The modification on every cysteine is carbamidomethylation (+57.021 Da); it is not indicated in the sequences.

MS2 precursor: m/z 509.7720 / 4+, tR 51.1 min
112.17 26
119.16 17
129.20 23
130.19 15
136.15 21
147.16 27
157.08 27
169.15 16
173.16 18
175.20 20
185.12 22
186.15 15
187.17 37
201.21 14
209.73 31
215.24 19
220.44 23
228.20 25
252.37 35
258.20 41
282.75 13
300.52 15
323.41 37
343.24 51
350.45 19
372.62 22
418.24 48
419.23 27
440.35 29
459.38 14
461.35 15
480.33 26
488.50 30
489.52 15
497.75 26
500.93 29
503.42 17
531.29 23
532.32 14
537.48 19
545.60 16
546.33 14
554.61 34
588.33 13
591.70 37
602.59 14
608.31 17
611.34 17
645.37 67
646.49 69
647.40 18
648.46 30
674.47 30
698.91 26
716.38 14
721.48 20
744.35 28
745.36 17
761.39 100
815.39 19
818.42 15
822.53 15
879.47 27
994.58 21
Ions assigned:
| m/z | ion |
|---|---|
| 147.16 | y1 |
| 343.24 | y3 |
| 480.33 | y4 |
| 721.48 | y6 |
| 822.53 | y7 |
| 879.47 | y8 |
| 440.35 | y8(2+) |
| 994.58 | y9 |
| 497.75 | y9(2+) |
| 554.61 | y10(2+) |
| 611.34 | y11(2+) |
| 136.15 | b2(2+) |
| 418.24 | b3 |
| 209.73 | b3(2+) |
| 531.29 | b4 |
| 645.37 | b5 |
| 323.41 | b5(2+) |
| 744.35 | b6 |
| 815.39 | b7 |
| 228.20 | y2-H2O |
| 716.38 | a6 |
| 129.20 | a1 or y1-H2O |
| 745.36 | b6+i |
Likeliest peptide: RNM(ox)INVALNN(deam)GTLQHPVK, probability 90%
PTMs: oxidation on M3 and deamidation on N10 | Monoisotopic mass: 2035.0633 Da | Precursor error: -2.2 ppm | Matched intensity: 39% | Residues whose order the peaks leave open: R1-N2, L13-Q14, P16-V17

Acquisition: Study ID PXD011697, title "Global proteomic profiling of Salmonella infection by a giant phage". Origin (species): Salmonella phage SPN3US. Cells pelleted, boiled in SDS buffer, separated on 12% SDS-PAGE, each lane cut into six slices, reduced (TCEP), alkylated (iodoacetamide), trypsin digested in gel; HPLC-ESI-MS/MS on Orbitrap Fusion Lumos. The sample: material: cells; medium: M9CA medium with glucose. The protease used was trypsin. Measured on Orbitrap Fusion Lumos. Fragment tolerance: 0.5 m/z.